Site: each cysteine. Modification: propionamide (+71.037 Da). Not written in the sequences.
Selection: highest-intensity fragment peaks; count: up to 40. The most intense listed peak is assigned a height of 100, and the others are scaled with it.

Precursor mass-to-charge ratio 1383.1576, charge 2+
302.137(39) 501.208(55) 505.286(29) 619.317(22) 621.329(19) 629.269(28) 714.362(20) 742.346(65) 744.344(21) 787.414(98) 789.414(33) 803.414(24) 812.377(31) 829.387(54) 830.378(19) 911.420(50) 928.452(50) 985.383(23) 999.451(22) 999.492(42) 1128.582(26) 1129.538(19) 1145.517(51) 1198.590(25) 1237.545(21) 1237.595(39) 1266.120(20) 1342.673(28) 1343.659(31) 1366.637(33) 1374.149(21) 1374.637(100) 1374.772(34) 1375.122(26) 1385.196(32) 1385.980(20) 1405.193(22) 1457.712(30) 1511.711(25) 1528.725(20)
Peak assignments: 505.29 -> y4; 619.32 -> y5 +N; 787.41 -> y7 +PA; 1237.60 -> y10 +CFE; 1266.12 -> y22^2; 501.21 -> b4; 629.27 -> b5 +Q; 742.35 -> b6 +L; 829.39 -> b7 +S; 928.45 -> b8 +V; 999.49 -> b9 +A; 1342.67 -> b12 +EIT; 1457.71 -> b13 +N[Deamidated]; 1528.73 -> b14 +A; 911.42 -> b8-NH3; 1511.71 -> b14-NH3; 714.36 -> a6; 1374.15 -> precursor-H2O^2; 1374.64 -> precursor-NH3^2
Interpretation: AYHEQLSVAEITN[Deamidated]ACFEPANQMVK 55%

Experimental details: The sample comes from Homo sapiens. Sample conditions: material: cerebral cortex; clinical group: chronic traumatic encephalopathy; extract: sarkosyl-insoluble fraction. Enzymatic digestion was performed using trypsin. What were the spectra measured on? timsTOF Pro.